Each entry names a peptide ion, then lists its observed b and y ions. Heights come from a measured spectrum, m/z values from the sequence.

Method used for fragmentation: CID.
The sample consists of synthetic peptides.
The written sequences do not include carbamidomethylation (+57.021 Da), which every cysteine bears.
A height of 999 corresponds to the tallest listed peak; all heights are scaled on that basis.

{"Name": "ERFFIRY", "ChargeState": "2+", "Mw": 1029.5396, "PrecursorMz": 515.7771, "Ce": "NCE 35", "masses": [182.081, 286.151, 338.182, 425.240, 433.219, 451.266, 580.288, 598.335, 693.372, 745.403, 849.473], "heights": [189, 57, 75, 509, 57, 999, 57, 94, 132, 207, 113], "annotation": ["y_1", "b_2", "y_2", "b_6²⁺", "b_3", "y_3", "b_4", "y_4", "b_5", "y_5", "b_6"]}

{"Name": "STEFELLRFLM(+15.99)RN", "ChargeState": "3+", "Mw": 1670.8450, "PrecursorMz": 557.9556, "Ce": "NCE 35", "masses": [189.087, 318.130, 426.729, 436.197, 465.198, 483.271, 488.759, 539.813, 549.281, 604.334, 618.835, 677.869, 696.350, 707.325, 742.390, 770.403, 792.914], "heights": [40, 20, 100, 30, 10, 80, 100, 210, 40, 130, 20, 450, 50, 10, 999, 10, 20], "annotation": ["b_2", "b_3", "y_6²⁺", "y_3", "b_4", "y_7²⁺", "b_8²⁺", "y_8²⁺", "y_4", "y_9²⁺", "b_10²⁺", "y_10²⁺", "y_5", "b_6", "y_11²⁺", "b_12²⁺", "y_12²⁺"]}

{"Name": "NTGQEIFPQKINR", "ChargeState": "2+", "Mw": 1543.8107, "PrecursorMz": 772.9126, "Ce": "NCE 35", "masses": [289.162, 401.178, 402.246, 451.764, 530.341, 572.827, 628.835, 636.857, 643.305, 658.399, 665.367, 715.891, 755.452, 790.373, 902.521, 1015.484, 1143.579, 1144.647, 1256.663, 1272.706, 1329.727, 1370.706], "heights": [40, 30, 70, 20, 120, 30, 40, 30, 70, 40, 220, 120, 999, 30, 629, 260, 30, 150, 40, 20, 30, 20], "annotation": ["y_2", "b_4", "y_3", "y_7²⁺", "y_4", "y_9²⁺", "b_11²⁺", "y_10²⁺", "b_6", "y_5", "y_11²⁺", "y_12²⁺", "y_6", "b_7", "y_7", "b_9", "b_10", "y_9", "b_11", "y_10", "y_11", "b_12"]}

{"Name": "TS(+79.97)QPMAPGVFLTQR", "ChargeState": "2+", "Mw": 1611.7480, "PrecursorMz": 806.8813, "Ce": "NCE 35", "masses": [303.178, 397.112, 404.225, 410.737, 459.264, 517.309, 608.829, 625.205, 664.378, 672.858, 696.242, 756.357, 763.446, 793.295, 820.468, 850.316, 917.520, 949.385, 988.557, 1096.453, 1209.537, 1216.651], "heights": [10, 30, 80, 10, 10, 50, 60, 40, 280, 40, 50, 10, 50, 30, 20, 10, 999, 20, 160, 20, 20, 250], "annotation": ["y_2", "b_3", "y_3", "y_7²⁺", "y_8²⁺", "y_4", "y_11²⁺", "b_5", "y_5", "y_12²⁺", "b_6", "y_13²⁺", "y_6", "b_7", "y_7", "b_8", "y_8", "b_9", "y_9", "b_10", "b_11", "y_11"]}

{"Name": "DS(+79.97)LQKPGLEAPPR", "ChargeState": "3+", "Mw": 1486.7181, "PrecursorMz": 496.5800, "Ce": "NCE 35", "masses": [175.119, 185.116, 220.634, 272.172, 283.033, 285.156, 341.698, 369.224, 370.208, 375.165, 396.117, 403.676, 418.735, 440.262, 460.218, 482.782, 524.175, 524.739, 546.812, 560.258, 569.304, 603.354, 608.784, 652.270, 657.310, 682.388, 686.853, 749.323, 836.462, 919.428], "heights": [51, 126, 101, 114, 89, 51, 38, 746, 177, 38, 139, 63, 582, 506, 101, 999, 240, 291, 860, 164, 329, 253, 38, 202, 25, 25, 76, 38, 25, 25], "annotation": ["y_1", "y_3²⁺", "y_4²⁺", "y_2", "b_2", "y_5²⁺", "y_6²⁺", "y_3", "y_7²⁺", "b_6²⁺", "b_3", "b_7²⁺", "y_8²⁺", "y_4", "b_8²⁺", "y_9²⁺", "b_4", "b_9²⁺", "y_10²⁺", "b_10²⁺", "y_5", "y_11²⁺", "b_11²⁺", "b_5", "b_12²⁺", "y_6", "y_12²⁺", "b_6", "y_8", "b_8"]}

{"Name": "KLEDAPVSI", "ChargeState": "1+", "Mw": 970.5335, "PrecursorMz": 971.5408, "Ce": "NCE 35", "masses": [318.202, 371.229, 415.255, 486.256, 557.293, 601.319, 654.346, 730.362, 753.414, 840.446, 843.446], "heights": [20, 190, 270, 609, 999, 20, 70, 40, 859, 679, 80], "annotation": ["y_3", "b_3", "y_4", "b_4", "b_5", "y_6", "b_6", "y_7", "b_7", "b_8", "y_8"]}

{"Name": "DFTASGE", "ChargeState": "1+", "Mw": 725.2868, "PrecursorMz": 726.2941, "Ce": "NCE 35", "masses": [205.082, 263.103, 292.114, 363.151, 364.150, 435.187, 464.199, 522.219, 579.241, 611.267], "heights": [10, 80, 60, 190, 120, 320, 270, 909, 999, 340], "annotation": ["y_2", "b_2", "y_3", "y_4", "b_3", "b_4", "y_5", "b_5", "b_6", "y_6"]}

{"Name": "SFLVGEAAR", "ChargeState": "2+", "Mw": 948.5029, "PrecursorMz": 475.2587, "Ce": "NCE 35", "masses": [175.119, 235.108, 246.156, 317.193, 348.192, 358.208, 431.743, 446.236, 447.260, 503.257, 504.282, 602.326, 633.324, 704.361, 715.410, 775.398], "heights": [30, 340, 50, 60, 440, 130, 10, 90, 629, 999, 210, 549, 40, 50, 559, 30], "annotation": ["y_1", "b_2", "y_2", "y_3", "b_3", "y_7²⁺", "y_8²⁺", "y_4", "b_4", "y_5", "b_5", "y_6", "b_6", "b_7", "y_7", "b_8"]}

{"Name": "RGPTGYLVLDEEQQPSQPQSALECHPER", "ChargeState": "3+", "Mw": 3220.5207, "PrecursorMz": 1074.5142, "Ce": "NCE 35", "masses": [401.214, 422.737, 469.252, 470.719, 479.279, 538.273, 549.753, 601.314, 613.783, 632.315, 662.309, 665.836, 698.304, 726.338, 729.865, 745.399, 769.854, 793.894, 818.381, 827.346, 842.420, 844.468, 882.410, 885.936, 940.431, 946.439, 949.966, 957.552, 998.492, 1010.961, 1011.468, 1062.521, 1098.500, 1132.995, 1141.556, 1189.537, 1198.098, 1201.621, 1226.558, 1239.072, 1262.619, 1295.614, 1323.611, 1330.664, 1342.635, 1377.145, 1405.656, 1411.164, 1451.670, 1458.722, 1459.691, 1524.212, 1538.702, 1586.781, 1635.754, 1763.813, 1770.866, 1898.924], "heights": [180, 20, 30, 10, 10, 110, 20, 20, 20, 70, 310, 20, 260, 40, 30, 140, 10, 140, 679, 280, 60, 340, 50, 40, 260, 30, 90, 260, 30, 50, 250, 60, 250, 30, 40, 90, 20, 170, 50, 20, 30, 30, 999, 240, 20, 20, 10, 300, 50, 220, 190, 110, 70, 669, 370, 20, 40, 180], "annotation": ["y_3", "b_8²⁺", "b_5", "y_7²⁺", "b_9²⁺", "y_4", "y_9²⁺", "b_11²⁺", "y_10²⁺", "b_6", "y_11²⁺", "b_12²⁺", "y_5", "y_12²⁺", "b_13²⁺", "b_7", "y_13²⁺", "b_14²⁺", "y_14²⁺", "y_6", "b_15²⁺", "b_8", "y_15²⁺", "b_16²⁺", "y_7", "y_16²⁺", "b_17²⁺", "b_9", "b_18²⁺", "y_17²⁺", "y_8", "b_19²⁺", "y_9", "y_19²⁺", "b_21²⁺", "y_20²⁺", "b_22²⁺", "b_11", "y_10", "y_21²⁺", "b_23²⁺", "y_22²⁺", "y_11", "b_12", "b_24²⁺", "y_23²⁺", "y_24²⁺", "b_25²⁺", "y_12", "b_13", "b_26²⁺", "b_27²⁺", "y_13", "b_14", "y_14", "y_15", "b_16", "b_17"]}

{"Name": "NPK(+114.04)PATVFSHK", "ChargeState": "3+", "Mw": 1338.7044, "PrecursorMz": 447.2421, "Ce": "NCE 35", "masses": [147.113, 212.103, 227.624, 259.640, 276.150, 284.172, 309.174, 311.669, 359.698, 362.193, 371.204, 395.216, 411.727, 454.241, 518.272, 564.812, 597.307, 613.338, 617.341, 622.331, 718.388, 723.378, 822.447, 886.478], "heights": [22, 43, 22, 174, 22, 65, 543, 174, 109, 43, 217, 65, 109, 65, 999, 456, 109, 847, 261, 87, 87, 130, 43, 43], "annotation": ["y_1", "b_2", "b_3²⁺", "y_4²⁺", "b_4²⁺", "y_2", "y_5²⁺", "b_5²⁺", "y_6²⁺", "b_6²⁺", "y_3", "y_7²⁺", "b_7²⁺", "b_3", "y_4", "y_9²⁺", "b_10²⁺", "y_10²⁺", "y_5", "b_5", "y_6", "b_6", "b_7", "y_8"]}

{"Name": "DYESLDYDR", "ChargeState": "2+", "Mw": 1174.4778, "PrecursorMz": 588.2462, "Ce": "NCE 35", "masses": [175.119, 279.098, 290.146, 408.140, 449.201, 453.209, 495.172, 530.733, 568.236, 608.256, 681.320, 723.283, 768.352, 886.346, 897.395, 1001.373], "heights": [10, 460, 110, 300, 100, 230, 170, 160, 829, 150, 310, 110, 999, 50, 729, 20], "annotation": ["y_1", "b_2", "y_2", "b_3", "y_7²⁺", "y_3", "b_4", "y_8²⁺", "y_4", "b_5", "y_5", "b_6", "y_6", "b_7", "y_7", "b_8"]}